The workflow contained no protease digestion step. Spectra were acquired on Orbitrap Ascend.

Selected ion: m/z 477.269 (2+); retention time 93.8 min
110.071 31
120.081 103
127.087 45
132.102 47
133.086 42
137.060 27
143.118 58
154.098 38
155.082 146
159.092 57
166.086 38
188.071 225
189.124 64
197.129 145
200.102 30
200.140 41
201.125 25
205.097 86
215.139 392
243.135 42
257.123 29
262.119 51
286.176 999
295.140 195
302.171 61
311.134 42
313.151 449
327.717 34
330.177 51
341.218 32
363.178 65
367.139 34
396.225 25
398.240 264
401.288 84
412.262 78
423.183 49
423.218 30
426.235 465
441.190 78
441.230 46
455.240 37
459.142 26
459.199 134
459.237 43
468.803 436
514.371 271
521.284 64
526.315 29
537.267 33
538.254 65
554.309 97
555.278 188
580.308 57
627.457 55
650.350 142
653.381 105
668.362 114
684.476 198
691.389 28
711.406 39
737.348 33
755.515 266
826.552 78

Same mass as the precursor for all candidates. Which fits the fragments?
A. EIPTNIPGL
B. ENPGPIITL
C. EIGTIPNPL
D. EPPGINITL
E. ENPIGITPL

The answer is EIPTNIPGL, option A.

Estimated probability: 99%
Assignments: 286.176: y(3) | 426.235: int. IPTN | 313.151: int. PTN | 215.139: a(2) | 295.140: int. PTN-H2O | 555.278: b(5) | 650.350: b(6)-H2O | 668.362: b(6) | 538.254: b(5)-NH3 | 189.124: y(2) | 580.308: int. PTNIPG | 132.102: y(1) | 441.230: b(4) | 243.135: b(2) | 711.406: y(7) | 537.267: b(5)-H2O
Probable second peptide in the scan: QAAGILLRL (2+, m/z 477.81): 200.102: b(2) | 401.288: y(3) | 514.371: y(4) | 627.457: y(5) | 684.476: y(6) | 755.515: y(7) | 826.552: y(8)